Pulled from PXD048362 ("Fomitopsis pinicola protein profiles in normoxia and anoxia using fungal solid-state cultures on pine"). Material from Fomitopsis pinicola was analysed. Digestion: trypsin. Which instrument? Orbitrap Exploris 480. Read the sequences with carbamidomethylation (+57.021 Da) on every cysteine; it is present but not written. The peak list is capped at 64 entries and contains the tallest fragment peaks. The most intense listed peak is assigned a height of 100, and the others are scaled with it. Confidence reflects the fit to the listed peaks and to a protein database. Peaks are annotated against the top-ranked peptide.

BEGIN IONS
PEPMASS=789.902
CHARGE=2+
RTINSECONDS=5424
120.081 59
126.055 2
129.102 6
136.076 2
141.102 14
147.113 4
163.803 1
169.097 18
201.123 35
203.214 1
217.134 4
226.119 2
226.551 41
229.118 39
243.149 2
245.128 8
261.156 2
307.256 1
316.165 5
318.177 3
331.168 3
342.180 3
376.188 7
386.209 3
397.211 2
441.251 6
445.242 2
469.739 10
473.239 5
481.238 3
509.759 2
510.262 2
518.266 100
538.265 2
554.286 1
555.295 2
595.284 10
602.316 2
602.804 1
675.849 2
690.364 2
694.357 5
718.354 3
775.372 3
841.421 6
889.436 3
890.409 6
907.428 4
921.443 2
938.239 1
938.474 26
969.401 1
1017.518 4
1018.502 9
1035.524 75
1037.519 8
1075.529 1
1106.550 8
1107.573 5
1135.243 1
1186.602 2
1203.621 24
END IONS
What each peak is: [(120.081, "imm F"), (129.102, "y(1)-H2O"), (136.076, "imm Y"), (141.102, "int PA-CO"), (147.113, "y(1)"), (169.097, "int PA"), (201.123, "a(2)"), (217.134, "int FP-CO"), (229.118, "b(2)"), (245.128, "int FP"), (261.156, "y(2)"), (316.165, "int FPA"), (318.177, "y(3)"), (342.180, "int PPF"), (376.188, "b(3)"), (441.251, "int PPFV"), (445.242, "a(4)"), (469.739, "y(8)++"), (473.239, "b(4)"), (481.238, "y(4)"), (509.759, "y(9)-NH3++"), (510.262, "y(9)-NH3++ isotope"), (518.266, "y(9)++"), (555.295, "int PPFVN"), (595.284, "y(5)"), (602.316, "y(11)++"), (675.849, "y(12)++"), (694.357, "y(6)"), (718.354, "int PPFVNY"), (841.421, "y(7)"), (921.443, "y(8)-NH3"), (938.474, "y(8)"), (1018.502, "y(9)-NH3"), (1035.524, "y(9)"), (1106.550, "y(10)"), (1186.602, "y(11)-NH3"), (1203.621, "y(11)")]
Top hit: DLFPAPPFVNYGNK
Match confidence: confident, 99%
Modifications: none | Formula: C76H107N17O20 | Calculated mass: 1577.7878 Da | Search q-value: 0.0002 | Residues whose order the peaks leave open: D1-L2